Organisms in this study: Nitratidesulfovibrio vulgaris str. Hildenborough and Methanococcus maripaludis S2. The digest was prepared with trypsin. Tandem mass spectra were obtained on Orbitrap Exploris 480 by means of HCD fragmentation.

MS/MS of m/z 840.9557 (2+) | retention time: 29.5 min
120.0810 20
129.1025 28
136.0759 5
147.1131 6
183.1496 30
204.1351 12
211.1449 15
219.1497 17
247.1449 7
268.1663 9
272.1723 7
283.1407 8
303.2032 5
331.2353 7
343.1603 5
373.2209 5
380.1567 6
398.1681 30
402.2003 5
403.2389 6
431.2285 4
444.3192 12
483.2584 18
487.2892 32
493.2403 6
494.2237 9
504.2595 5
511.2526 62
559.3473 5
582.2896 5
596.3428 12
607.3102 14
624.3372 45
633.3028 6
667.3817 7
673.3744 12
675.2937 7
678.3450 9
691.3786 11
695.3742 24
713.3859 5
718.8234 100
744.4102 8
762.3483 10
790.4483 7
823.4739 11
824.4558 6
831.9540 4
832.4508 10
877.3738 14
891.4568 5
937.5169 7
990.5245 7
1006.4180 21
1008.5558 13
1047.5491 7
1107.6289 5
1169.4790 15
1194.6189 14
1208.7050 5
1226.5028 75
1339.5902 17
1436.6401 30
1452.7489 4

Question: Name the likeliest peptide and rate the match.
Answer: KTGDATVAFVGFPSVGK
P(correct): 0.99

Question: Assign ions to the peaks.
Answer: F immonium at 120.0810, y(1)-H2O+ at 129.1025, y(1)+ at 147.1131, y(2)+ at 204.1351, y(3)+ at 303.2032, b(4)+ at 402.2003, y(5)+ at 487.2892, y(7)-H2O+ at 673.3744, y(7)+ at 691.3786, y(8)+ at 790.4483, p-H2O++ at 831.9540, b(9)+ at 891.4568, y(9)+ at 937.5169, b(10)+ at 990.5245, y(10)+ at 1008.5558, b(11)+ at 1047.5491, y(11)+ at 1107.6289, b(12)+ at 1194.6189
Another precursor seems to contribute: FVPLGYEDEEMTPR, 2+, precursor 841.90. Ions: b(2)+ at 247.1449, y(2)+ at 272.1723, y(3)+ at 373.2209, y(4)+ at 504.2595, y(5)+ at 633.3028, y(6)+ at 762.3483, y(7)+ at 877.3738, y(8)+ at 1006.4180, y(9)+ at 1169.4790, y(10)+ at 1226.5028, y(11)+ at 1339.5902, y(12)+ at 1436.6401